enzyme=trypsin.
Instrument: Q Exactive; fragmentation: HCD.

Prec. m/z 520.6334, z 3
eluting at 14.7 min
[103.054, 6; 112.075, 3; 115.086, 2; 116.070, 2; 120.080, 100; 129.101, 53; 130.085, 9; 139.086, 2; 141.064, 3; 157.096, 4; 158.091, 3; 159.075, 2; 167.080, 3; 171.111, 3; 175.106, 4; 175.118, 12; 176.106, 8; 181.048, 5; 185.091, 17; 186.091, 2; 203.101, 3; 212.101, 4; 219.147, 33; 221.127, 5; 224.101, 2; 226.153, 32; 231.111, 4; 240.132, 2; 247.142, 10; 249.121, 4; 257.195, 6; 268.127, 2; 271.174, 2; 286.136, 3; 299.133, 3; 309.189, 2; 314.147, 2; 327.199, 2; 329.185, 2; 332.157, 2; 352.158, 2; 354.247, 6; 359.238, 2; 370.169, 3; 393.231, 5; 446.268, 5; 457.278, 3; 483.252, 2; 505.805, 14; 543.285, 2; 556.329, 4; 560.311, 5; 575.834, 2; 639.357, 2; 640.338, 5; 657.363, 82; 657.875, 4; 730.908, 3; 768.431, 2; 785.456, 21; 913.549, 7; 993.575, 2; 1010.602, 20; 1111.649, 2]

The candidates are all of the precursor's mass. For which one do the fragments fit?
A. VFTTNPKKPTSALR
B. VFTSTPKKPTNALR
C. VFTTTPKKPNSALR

Answer: C (VFTTTPKKPNSALR). In terms of matched b and y ions, the counts are 7 for A, 4 for B and 16 for C.

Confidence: 99%
Marked peaks: {"y1": 175.118, "y3": 359.238, "y4": 446.268, "y5": 560.311, "y6": 657.363, "y6++": 329.185, "y7": 785.456, "y7++": 393.231, "y8": 913.549, "y8++": 457.278, "y9": 1010.602, "y9++": 505.805, "y10": 1111.649, "y10++": 556.329, "y13++": 730.908, "b2": 247.142, "y1-NH3": 158.091, "y2-NH3": 271.174, "y5-NH3": 543.285, "y6-H2O": 639.357, "y6-NH3": 640.338, "y7-NH3": 768.431, "y9-NH3": 993.575, "a2": 219.147, "internal-SA-H2O": 141.064, "internal-SA": 159.075, "internal-TT-CO": 175.106, "internal-TT-H2O": 185.091, "internal-TT": 203.101, "internal-PN": 212.101, "internal-FT-CO": 221.127, "internal-PK": 226.153, "internal-FT-H2O": 231.111, "internal-FT": 249.121, "internal-KK": 257.195, "internal-PNS": 299.133, "internal-TPK-H2O": 309.189, "internal-TPK": 327.199, "internal-PKK": 354.247, "internal-PNSA": 370.169, "internal-PNSAL": 483.252, "imm(F)": 120.080}